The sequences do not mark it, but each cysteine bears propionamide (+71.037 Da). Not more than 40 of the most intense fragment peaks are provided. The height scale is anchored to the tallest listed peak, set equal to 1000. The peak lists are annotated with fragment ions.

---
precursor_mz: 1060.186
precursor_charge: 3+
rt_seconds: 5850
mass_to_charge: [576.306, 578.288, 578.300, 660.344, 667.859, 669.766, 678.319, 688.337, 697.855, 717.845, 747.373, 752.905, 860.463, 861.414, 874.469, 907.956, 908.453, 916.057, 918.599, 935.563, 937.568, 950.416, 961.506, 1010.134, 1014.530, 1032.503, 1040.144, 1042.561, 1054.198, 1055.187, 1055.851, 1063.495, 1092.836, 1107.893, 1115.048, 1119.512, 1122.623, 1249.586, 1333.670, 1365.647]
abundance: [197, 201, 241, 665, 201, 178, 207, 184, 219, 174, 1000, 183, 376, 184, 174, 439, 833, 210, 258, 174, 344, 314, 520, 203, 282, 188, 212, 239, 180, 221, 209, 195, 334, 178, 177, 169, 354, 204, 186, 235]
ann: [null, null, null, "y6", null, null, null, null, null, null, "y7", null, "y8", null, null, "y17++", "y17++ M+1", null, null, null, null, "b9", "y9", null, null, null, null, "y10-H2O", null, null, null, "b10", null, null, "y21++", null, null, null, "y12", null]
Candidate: MGMEAVM[Oxidation]ALLEATPDTPACVVTLSGNQSVR
Certainty: 55%
Close rivals: MGM[Oxidation]EAVMALLEATPDTPACVVTLSGNQSVR, 30%; M[Oxidation]GMEAVMALLEATPDTPACVVTLSGNQSVR, 5%
The site of the modification is ambiguous.
Measured neutral mass: 3177.536 Da

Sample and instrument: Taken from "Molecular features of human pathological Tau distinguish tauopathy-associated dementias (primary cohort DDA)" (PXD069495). The sample is from Homo sapiens. Sample details: material: cerebral cortex; clinical group: chronic traumatic encephalopathy; extract: sarkosyl-insoluble fraction. The protein sample was treated with trypsin for digestion. Acquisition instrument: timsTOF Pro.